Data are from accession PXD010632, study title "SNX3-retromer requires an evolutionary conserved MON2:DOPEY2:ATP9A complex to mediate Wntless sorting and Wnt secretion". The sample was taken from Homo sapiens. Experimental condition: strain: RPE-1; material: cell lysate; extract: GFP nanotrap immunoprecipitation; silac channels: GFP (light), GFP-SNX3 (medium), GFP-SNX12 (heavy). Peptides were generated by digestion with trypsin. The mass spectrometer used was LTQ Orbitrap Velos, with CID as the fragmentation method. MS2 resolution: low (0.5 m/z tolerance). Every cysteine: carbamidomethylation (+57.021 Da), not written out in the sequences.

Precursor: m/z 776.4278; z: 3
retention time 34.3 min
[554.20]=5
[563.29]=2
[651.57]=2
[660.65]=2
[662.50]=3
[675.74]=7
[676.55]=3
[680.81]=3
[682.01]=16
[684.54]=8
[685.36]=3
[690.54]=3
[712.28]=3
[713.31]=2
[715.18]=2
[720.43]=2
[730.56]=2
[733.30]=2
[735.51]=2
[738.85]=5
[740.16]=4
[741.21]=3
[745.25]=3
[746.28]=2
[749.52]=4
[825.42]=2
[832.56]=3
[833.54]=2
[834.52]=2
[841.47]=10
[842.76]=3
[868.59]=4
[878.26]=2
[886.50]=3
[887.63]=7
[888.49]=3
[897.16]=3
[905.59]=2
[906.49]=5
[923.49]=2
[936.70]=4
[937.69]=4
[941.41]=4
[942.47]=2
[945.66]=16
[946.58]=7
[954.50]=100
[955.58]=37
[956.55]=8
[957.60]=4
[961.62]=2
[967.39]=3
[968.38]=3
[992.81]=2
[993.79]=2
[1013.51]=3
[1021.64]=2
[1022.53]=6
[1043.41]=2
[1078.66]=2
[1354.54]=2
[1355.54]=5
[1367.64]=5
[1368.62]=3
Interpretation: LGIK(+8.01)PESVQPHR(+10.01)PTTNPNTSK(+8.01)
Confidence: near certain
Could also be: none found
Calculated monoisotopic mass: 2326.2604 Da
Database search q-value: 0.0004
From protein: Cysteine and glycine-rich protein 2 (CSRP2, Q16527)
Residues the ladder does not order: L1-I3, P5-E6, V8-Q9, P10-R12, P13-N16, P17-K21
Labelled peaks: 554.20 y5, 682.01 y18(3+), 684.54 y12(2+), 733.30 b7, 841.47 y15(2+), 887.63 b16(2+), 945.66 y17-H2O(2+), 954.50 y17(2+), 967.39 y9, 1022.53 y18(2+), 1367.64 y12, 1368.62 y12 isotope